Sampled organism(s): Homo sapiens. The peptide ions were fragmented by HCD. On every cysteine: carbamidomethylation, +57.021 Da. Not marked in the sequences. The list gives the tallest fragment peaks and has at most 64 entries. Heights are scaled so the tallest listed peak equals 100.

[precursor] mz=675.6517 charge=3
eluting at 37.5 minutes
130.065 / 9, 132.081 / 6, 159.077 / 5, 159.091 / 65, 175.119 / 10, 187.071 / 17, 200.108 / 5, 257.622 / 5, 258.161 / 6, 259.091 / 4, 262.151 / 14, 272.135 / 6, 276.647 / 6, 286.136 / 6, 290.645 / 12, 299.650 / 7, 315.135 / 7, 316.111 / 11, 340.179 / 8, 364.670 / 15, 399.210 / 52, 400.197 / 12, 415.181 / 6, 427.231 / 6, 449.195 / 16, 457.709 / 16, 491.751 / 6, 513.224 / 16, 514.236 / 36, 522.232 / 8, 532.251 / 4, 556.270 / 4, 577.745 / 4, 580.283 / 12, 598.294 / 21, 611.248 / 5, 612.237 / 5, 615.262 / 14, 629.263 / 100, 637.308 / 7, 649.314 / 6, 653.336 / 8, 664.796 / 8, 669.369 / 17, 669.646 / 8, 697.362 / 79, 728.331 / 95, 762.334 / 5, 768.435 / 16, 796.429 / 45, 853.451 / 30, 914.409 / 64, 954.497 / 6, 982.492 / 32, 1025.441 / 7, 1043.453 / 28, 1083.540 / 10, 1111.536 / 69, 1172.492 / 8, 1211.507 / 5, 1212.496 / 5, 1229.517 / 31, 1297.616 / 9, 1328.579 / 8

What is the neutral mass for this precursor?
Multiplying (m/z − 1.00728) by 3 gives a neutral mass of 2023.933 Da.

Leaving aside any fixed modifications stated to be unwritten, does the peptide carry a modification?
No, none.

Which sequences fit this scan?
- DRQPTVVGEEWVDDHSR | 99%

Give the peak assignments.
- int GE-CO, 159.077
- imm W, 159.091
- y1, 175.119
- int GE, 187.071
- y3++, 200.108
- y4++, 257.622
- int EE, 259.091
- y2, 262.151
- b2, 272.135
- b5-H2O++, 290.645
- b5++, 299.650
- y5++, 315.135
- int GEE, 316.111
- b6-H2O++, 340.179
- y6++, 364.670
- y3, 399.210
- b3, 400.197
- int VGEE, 415.181
- b8++, 427.231
- y7-NH3++, 449.195
- y7++, 457.709
- b9++, 491.751
- y8-H2O++, 513.224
- y4, 514.236
- y8++, 522.232
- b10++, 556.270
- y9-H2O++, 577.745
- b5-H2O, 580.283
- b5, 598.294
- y5-H2O, 611.248
- y5-NH3, 612.237
- y10++, 615.262
- y5, 629.263
- y16+++, 637.308
- b11++, 649.314
- y11++, 664.796
- a6, 669.369
- precursor-H2O+++, 669.646
- b6, 697.362
- y6, 728.331
- a7, 768.435
- b7, 796.429
- b8, 853.451
- y7, 914.409
- a9, 954.497
- b9, 982.492
- y8-H2O, 1025.441
- y8, 1043.453
- a10, 1083.540
- b10, 1111.536
- y9, 1172.492
- y10-H2O, 1211.507
- y10-NH3, 1212.496
- y10, 1229.517
- b11, 1297.616
- y11, 1328.579